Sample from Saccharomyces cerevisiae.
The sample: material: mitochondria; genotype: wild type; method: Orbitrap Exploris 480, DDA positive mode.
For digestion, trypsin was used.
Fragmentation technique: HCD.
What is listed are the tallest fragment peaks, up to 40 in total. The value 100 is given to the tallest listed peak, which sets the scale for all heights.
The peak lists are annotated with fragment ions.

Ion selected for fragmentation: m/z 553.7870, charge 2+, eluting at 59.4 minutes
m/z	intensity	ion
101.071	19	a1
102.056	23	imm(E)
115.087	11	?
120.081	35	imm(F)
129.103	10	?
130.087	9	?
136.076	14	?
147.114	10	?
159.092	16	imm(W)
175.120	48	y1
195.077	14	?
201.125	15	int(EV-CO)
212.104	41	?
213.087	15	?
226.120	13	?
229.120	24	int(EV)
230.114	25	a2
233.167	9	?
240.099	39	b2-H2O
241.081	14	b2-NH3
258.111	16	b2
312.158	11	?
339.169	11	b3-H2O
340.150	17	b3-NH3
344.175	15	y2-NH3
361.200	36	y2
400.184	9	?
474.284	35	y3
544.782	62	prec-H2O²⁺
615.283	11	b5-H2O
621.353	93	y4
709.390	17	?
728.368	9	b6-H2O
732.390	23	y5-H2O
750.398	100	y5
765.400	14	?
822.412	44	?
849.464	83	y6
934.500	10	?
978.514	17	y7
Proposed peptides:
1. QEVEFLWR	near certain, 99%
Elemental formula: C52H75N13O14 | Mass error: +3.4 ppm | Intensity explained: 76% | Bond coverage: 7 of 7 | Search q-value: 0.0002 | Taxon: Saccharomyces cerevisiae | Observed mass: 1105.559 Da